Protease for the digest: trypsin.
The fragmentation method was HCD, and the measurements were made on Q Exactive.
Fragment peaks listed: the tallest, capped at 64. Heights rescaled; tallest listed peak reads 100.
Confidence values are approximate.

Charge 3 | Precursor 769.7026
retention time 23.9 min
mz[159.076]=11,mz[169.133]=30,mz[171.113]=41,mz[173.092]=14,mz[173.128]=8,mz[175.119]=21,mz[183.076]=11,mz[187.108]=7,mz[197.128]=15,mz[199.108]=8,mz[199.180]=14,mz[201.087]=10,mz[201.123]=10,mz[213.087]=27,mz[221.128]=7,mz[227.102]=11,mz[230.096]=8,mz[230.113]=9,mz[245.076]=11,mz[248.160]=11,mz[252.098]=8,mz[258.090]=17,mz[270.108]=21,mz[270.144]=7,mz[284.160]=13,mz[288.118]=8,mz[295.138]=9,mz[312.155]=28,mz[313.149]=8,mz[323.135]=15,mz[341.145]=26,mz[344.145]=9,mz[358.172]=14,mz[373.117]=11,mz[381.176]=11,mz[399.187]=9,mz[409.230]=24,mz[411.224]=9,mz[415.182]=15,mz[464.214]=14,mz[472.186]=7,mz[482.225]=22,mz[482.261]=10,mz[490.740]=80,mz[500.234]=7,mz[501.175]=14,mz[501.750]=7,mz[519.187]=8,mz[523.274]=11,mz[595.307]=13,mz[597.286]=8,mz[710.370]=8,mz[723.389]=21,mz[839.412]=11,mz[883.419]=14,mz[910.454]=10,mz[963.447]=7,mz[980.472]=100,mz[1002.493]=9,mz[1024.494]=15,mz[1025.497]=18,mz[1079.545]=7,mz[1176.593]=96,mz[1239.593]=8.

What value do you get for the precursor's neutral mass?
Computed: 2306.086 Da. Method: (m/z − 1.00728) × 3.

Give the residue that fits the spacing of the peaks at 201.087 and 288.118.
Between the peaks lies a gap of 87.031, matching serine (S), for which the residue mass is 87.032.

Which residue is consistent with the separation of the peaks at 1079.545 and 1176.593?
Observed difference: 97.048. Matching residue: proline (P). Residue mass: 97.053.

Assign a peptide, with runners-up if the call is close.
EASAC(+57.02)PDVSTIPVPC(+57.02)SLNPHR 99%

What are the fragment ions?
m/z 159.076: AS internal
m/z 169.133: PV-CO internal
m/z 173.092: a2
m/z 173.128: SL-CO internal
m/z 175.119: y1
m/z 183.076: b2-H2O
m/z 187.108: VS internal
m/z 197.128: PV internal
m/z 201.087: b2
m/z 201.123: SL internal
m/z 213.087: PD internal
m/z 230.096: C(+57.02)P-CO internal
m/z 230.113: ASA internal
m/z 258.090: C(+57.02)P internal
m/z 270.108: b3-H2O
m/z 288.118: b3
m/z 312.155: PDV internal
m/z 341.145: b4-H2O
m/z 373.117: C(+57.02)PD internal
m/z 399.187: PDVS internal
m/z 409.230: y3
m/z 472.186: C(+57.02)PDV internal
m/z 482.225: y8-NH3²⁺
m/z 490.740: y8²⁺
m/z 500.234: PDVST internal
m/z 501.175: b5-H2O
m/z 519.187: b5
m/z 523.274: y4
m/z 723.389: y6
m/z 883.419: y7
m/z 963.447: y8-NH3
m/z 980.472: y8
m/z 1079.545: y9
m/z 1176.593: y10

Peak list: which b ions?
b2, b3 and b5.

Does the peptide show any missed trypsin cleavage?
Count: 0.

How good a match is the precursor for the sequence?
Theory gives m/z 769.7001; the error is then +3.3 ppm.